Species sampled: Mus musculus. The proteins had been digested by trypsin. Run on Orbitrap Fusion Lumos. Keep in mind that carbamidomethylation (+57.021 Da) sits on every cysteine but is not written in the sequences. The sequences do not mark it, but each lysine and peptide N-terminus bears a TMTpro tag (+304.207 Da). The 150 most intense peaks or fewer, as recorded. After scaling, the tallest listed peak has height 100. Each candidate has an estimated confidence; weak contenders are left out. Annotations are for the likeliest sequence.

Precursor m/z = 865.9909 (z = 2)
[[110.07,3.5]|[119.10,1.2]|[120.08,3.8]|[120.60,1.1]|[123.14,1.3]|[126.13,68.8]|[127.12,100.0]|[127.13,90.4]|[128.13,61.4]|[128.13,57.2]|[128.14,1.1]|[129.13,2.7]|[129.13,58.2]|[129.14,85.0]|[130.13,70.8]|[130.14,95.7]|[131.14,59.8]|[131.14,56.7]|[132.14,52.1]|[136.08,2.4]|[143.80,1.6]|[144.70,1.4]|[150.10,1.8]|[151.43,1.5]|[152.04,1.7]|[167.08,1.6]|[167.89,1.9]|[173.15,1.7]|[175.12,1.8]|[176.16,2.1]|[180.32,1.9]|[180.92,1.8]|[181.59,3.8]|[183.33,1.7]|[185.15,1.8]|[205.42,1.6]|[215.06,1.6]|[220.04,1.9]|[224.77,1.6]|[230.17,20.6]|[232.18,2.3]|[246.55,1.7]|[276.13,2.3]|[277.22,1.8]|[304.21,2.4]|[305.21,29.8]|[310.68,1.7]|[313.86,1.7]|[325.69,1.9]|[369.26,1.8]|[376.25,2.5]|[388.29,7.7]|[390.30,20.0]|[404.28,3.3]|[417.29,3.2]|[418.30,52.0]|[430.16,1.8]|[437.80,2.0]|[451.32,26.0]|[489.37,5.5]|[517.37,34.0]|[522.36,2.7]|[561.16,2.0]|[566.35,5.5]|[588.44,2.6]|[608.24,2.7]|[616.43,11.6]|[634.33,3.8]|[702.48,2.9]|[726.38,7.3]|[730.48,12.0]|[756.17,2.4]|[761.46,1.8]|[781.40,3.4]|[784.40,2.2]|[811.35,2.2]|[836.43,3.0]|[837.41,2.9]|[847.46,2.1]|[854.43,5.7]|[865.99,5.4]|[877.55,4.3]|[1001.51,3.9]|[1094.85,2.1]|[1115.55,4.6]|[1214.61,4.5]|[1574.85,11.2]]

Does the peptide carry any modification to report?
The answer is no.

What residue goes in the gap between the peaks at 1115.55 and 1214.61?
The spacing of 99.06 matches valine (V), whose residue mass is 99.07.

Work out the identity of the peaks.
451.32 y1 | 566.35 y2 | 726.38 y3 | 854.43 y4 | 1001.51 y5 | 1115.55 y6 | 1214.61 y7 | 418.30 b1 | 517.37 b2 | 616.43 b3 | 730.48 b4 | 877.55 b5 | 836.43 y4-18 | 837.41 y4-17 | 390.30 a1 | 489.37 a2 | 588.44 a3 | 702.48 a4 | 865.99 parent^2+ | 276.13 internal FQ | 120.08 immonium F | 305.21 intact tag | 126.13 reporter ion | 127.12 reporter ion | 127.13 reporter ion | 128.13 reporter ion | 128.13 reporter ion | 128.14 reporter ion | 129.13 reporter ion | 129.13 reporter ion | 129.14 reporter ion | 130.13 reporter ion | 130.14 reporter ion | 131.14 reporter ion | 131.14 reporter ion | 132.14 reporter ion

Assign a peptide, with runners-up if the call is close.
LVVNFQCDK [0.99]

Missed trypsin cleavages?
The peptide contains none.